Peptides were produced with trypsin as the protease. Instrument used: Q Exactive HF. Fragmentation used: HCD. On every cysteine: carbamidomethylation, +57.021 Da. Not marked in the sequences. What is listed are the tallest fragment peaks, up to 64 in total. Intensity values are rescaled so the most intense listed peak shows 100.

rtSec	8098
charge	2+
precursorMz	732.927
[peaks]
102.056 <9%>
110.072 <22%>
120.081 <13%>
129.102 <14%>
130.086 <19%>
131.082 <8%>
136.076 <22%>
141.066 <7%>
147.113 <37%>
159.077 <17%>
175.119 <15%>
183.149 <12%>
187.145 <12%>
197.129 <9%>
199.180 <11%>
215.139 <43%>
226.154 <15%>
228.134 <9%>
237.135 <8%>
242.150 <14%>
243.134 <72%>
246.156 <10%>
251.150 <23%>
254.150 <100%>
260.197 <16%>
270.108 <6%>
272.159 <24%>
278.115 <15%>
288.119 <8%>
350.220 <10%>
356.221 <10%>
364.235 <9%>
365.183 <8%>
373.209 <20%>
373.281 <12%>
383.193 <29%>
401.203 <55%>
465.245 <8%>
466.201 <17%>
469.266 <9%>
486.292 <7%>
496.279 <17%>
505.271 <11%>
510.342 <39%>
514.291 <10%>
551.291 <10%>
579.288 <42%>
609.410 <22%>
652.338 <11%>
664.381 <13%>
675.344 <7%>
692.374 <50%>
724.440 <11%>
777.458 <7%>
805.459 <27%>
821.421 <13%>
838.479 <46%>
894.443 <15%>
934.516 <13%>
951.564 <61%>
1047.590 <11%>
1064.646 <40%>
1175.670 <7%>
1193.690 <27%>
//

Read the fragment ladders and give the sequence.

The precursor at m/z 732.927 with charge 2+ has a neutral mass of 1463.839 Da.

Series: y; read from: C-terminus; start: water plus a proton (19.018):
y1 147.113: +128.095 = K
y2 260.197: +113.084 = L/I
y3 373.281: +113.084 = L/I
y4 510.342: +137.061 = H
y5 609.410: +99.068 = V
y6 724.440: +115.030 = D
y7 838.479: +114.039 = N
y8 951.564: +113.085 = L/I
y9 1064.646: +113.082 = L/I
y10 1193.690: +129.044 = E
What remains between the final y ion and the whole peptide (MH+)? 271.16 = residues not identified by this step

Starting from a proton (1.007), the b series reads from the N-terminus:
b2 159.077: +158.070 = a gap (could be A + S, or G + T, in either order)
b3 272.159: +113.082 = L/I
b4 401.203: +129.044 = E
b5 514.291: +113.088 = L/I

These singly charged ions give only part of the sequence: {158.070}LELLNDVHLLK. Read L as L or I.

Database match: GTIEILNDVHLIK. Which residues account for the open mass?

GT weighs 158.069, for the gap of 158.070.
Calculated mass 1463.835 Da; observed 1463.839 Da.

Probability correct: 0.99
What each peak is: immonium E (102.056), immonium H (110.072), y(1)-H2O (129.102), y(1)-NH3 (130.086), a(2) (131.082), b(2)-H2O (141.066), y(1) (147.113), b(2) (159.077), int(TI-CO) (187.145), int(TI-H2O) (197.129), int(TI) (215.139), int(LN) (228.134), int(VH) (237.135), int(IE) (243.134), int(HL) (251.150), b(3)-H2O (254.150), y(2) (260.197), b(3) (272.159), int(VHL) (350.220), int(IEI) (356.221), int(HLI) (364.235), a(4) (373.209), y(3) (373.281), b(4)-H2O (383.193), b(4) (401.203), int(DVHL) (465.245), a(5) (486.292), b(5)-H2O (496.279), y(4) (510.342), b(5) (514.291), y(5) (609.410), y(6) (724.440), y(7) (838.479), y(8) (951.564), y(9) (1064.646), y(10)-H2O (1175.670), y(10) (1193.690)